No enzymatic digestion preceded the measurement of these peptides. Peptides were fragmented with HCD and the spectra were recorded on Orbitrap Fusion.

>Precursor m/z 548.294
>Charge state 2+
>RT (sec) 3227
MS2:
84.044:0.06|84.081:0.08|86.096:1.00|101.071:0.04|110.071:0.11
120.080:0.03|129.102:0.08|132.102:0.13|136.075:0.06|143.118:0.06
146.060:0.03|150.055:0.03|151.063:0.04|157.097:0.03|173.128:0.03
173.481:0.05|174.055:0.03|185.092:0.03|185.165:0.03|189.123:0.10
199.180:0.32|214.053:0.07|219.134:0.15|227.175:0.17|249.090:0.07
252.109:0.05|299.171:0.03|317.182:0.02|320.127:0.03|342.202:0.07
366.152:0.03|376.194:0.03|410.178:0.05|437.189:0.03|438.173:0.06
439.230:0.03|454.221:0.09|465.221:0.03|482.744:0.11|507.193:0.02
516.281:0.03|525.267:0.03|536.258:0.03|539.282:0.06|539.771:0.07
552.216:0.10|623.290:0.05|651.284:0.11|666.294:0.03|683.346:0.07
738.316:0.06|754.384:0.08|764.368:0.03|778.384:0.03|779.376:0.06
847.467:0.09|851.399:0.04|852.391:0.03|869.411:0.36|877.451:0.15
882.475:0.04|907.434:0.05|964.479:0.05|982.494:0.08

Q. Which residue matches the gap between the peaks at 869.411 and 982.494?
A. Delta = 113.083; match: leucine or isoleucine (L/I) (residue mass 113.084).

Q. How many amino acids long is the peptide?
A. 9 residues in total.

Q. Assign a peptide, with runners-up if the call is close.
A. LLDEMKFSL (high, 95%)

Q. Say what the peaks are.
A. 132.10 [y1]; 219.13 [y2]; 754.38 [y6]; 869.41 [y7]; 982.49 [y8]; 227.18 [b2]; 342.20 [b3]; 877.45 [b7]; 439.23 [b7 2+]; 964.48 [b8]; 482.74 [b8 2+]; 851.40 [y7-H2O]; 852.39 [y7-NH3]; 199.18 [a2]; 539.28 [p-H2O 2+]; 539.77 [p-NH3 2+]; 536.26 [internal EMKF]; 84.04 [imm. E-H2O]; 84.08 [imm. K-NH3]; 86.10 [imm. L/I]; 120.08 [imm. F]

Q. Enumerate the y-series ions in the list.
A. y1, y2, y6, y7 and y8.